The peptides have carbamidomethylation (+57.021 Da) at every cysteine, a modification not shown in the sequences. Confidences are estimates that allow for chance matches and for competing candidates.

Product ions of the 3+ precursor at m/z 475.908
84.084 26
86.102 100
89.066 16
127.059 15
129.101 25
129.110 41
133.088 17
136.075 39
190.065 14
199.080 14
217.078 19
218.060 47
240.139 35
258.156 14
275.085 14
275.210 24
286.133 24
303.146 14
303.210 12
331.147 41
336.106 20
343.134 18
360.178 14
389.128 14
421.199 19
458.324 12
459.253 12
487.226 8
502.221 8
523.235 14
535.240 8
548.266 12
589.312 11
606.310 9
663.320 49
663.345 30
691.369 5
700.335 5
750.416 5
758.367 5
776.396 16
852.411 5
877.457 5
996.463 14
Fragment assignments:
* 129.10 = y(1)-H2O
* 136.08 = imm. Y
* 190.07 = a(2)
* 218.06 = b(2)
* 275.21 = y(2)
* 303.15 = a(3)
* 331.15 = b(3)
* 389.13 = internal-GDSE
* 487.23 = b(5)
* 606.31 = y(5)
* 663.32 = y(6)
Match: CGIVGYIGDSEKK (prob. 0.99)
Share of listed intensity explained: 33%; Bond coverage: 6 of 12; Source protein: Glutamine--fructose-6-phosphate aminotransferase [isomerizing] (glmS, O26060); Position in protein: 2-14; Taxon: Helicobacter pylori; Order not fixed by the main ion series: C1-G2, V4-G5, Y6-I7, D9-E11

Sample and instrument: Sample conditions: organism: Helicobacter pylori. Digestion: trypsin.